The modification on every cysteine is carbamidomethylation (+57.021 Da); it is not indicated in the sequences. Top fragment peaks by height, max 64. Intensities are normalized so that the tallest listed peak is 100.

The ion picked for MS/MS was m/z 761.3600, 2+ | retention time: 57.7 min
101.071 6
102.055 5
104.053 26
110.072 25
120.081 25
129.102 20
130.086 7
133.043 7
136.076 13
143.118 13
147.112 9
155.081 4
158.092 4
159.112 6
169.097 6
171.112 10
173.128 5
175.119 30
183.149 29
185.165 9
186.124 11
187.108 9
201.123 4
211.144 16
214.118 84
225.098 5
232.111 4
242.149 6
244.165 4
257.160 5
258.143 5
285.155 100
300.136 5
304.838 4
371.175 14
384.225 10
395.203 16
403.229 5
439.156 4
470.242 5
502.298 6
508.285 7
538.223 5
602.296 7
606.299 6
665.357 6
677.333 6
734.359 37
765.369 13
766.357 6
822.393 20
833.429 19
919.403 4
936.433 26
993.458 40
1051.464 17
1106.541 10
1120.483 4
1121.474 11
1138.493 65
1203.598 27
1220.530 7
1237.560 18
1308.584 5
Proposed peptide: [+43.0058]-GLAVSDNGPCLGYR, high
Mass error: +0.8 ppm
Explained intensity: 55%
Bond coverage: 10 of 13
Observed mass: 1520.705 Da
Fragment matches:
- 285.155: b(3)
- 214.118: b(2)
- 1138.493: y(10)
- 175.119: y(1)
- 936.433: y(8)
- 822.393: y(7)
- 1237.560: y(11)
- 1051.464: y(9)
- 395.203: y(3)
- 371.175: int. PCL
- 136.076: immonium Y
- 765.369: y(6)
- 143.118: int. AV-28
- 1121.474: y(10)-17
- 186.124: a(2)
- 384.225: b(4)
- 171.112: int. AV
- 133.043: immonium C(cam)
- 508.285: y(4)
- 1220.530: y(11)-17
- 257.160: a(3)
- 258.143: int. AVS
- 1120.483: y(10)-18
- 155.081: int. GP
- 919.403: y(8)-17
- 158.092: y(1)-17
Probably co-isolated: VSMPICVGATAMQR, 2+, precursor 760.87. Ions: b(2) 187.108, y(5) 606.299, y(7) 734.359, y(8) 833.429, y(9) 993.458, y(10) 1106.541, y(11) 1203.598

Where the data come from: Origin (species): Homo sapiens. Triton X-100/TBS protein extraction, ProteoMiner low-abundance protein enrichment, tryptic digestion, peptide fractionation; LC-MS/MS on Q Exactive HF with PRM verification. Conditions of this sample: material: liver tissue; method: LC-MS/MS, Q Exactive HF. Enzyme: trypsin. Fragmentation type: HCD.